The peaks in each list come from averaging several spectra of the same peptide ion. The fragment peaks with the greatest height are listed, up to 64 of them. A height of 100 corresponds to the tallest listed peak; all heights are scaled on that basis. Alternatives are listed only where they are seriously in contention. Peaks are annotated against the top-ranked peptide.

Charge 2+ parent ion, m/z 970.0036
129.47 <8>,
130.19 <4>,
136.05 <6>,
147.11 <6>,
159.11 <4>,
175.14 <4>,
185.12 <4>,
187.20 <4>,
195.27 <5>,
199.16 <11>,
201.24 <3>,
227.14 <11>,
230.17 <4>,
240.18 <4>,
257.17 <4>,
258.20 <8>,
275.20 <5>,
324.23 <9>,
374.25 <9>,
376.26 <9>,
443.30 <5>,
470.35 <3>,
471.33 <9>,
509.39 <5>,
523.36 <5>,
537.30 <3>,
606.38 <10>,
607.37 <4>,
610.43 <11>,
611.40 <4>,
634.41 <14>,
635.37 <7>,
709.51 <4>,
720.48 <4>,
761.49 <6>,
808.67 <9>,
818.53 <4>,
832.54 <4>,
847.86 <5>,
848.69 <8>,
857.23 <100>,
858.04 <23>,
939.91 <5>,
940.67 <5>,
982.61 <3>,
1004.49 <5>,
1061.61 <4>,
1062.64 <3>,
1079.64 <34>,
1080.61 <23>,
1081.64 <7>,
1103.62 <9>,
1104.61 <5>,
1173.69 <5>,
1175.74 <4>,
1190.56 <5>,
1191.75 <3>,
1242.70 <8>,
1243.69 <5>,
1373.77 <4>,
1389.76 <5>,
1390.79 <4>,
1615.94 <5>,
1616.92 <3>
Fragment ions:
mz,ion
147.11,y1
275.20,y2
376.26,y3
523.36,y4
610.43,y5
709.51,y6
982.61,y8
1079.64,y9
1242.70,y10
1389.76,y11
1615.94,y13
808.67,y13++
857.23,y14++
227.14,b2
324.23,b3
130.19,y1-NH3
257.17,y2-H2O
258.20,y2-NH3
1061.61,y9-H2O
199.16,a2
832.54,a7
136.05,imm Y
159.11,imm W
611.40,y5 M+1
1080.61,y9 M+1
1243.69,y10 M+1
1390.79,y11 M+1
1616.92,y13 M+1
Top hit: LIPPEFYPSWVSFTQK
ID confidence: high
Modifications: none | Matched intensity: 59% | Order taken from the database: P4-E5, S9-W10

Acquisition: The specimen is from Zea mays. The spectra were recorded with HCD fragmentation. MS2 resolution: low (0.5 m/z tolerance).